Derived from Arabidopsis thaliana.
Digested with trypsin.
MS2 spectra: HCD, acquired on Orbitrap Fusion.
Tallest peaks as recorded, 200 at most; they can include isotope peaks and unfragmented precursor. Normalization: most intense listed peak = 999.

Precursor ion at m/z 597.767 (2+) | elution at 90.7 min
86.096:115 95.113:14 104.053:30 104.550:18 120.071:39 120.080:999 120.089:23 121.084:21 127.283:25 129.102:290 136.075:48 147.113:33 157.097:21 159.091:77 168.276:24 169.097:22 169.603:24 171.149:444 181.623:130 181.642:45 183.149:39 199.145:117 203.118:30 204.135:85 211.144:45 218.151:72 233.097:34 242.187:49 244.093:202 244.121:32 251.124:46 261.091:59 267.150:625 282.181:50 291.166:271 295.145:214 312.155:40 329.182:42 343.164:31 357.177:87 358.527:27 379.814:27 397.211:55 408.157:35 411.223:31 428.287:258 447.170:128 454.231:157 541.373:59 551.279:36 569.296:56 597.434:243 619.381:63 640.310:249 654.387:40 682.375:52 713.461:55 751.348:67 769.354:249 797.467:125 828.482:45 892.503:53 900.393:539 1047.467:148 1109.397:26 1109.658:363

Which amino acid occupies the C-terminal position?
Lysine (K)

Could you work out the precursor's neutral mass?
Mass (neutral) 1193.519 Da, computed as (m/z − 1.00728) × 2.

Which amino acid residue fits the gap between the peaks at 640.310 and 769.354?
Here the gap is 129.044, a match for glutamate (E) with its residue mass of 129.043.

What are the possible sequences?
1) FFMEWYSGK - 99%

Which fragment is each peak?
120.080 Imm-F | 267.150 a2 | 900.393 y7 | 129.102 y1-H2O | 291.166 y3 | 640.310 y5 | 769.354 y6 | 295.145 b2 | 454.231 y4 | 1047.467 y8 | 447.170 internal-MEW | 204.135 y2 | 159.091 Imm-W | 751.348 y6-H2O | 261.091 internal-ME | 136.075 Imm-Y | 408.157 internal-FME | 233.097 internal-ME-CO | 147.113 y1 | 104.053 Imm-M | 121.084 Imm-F+i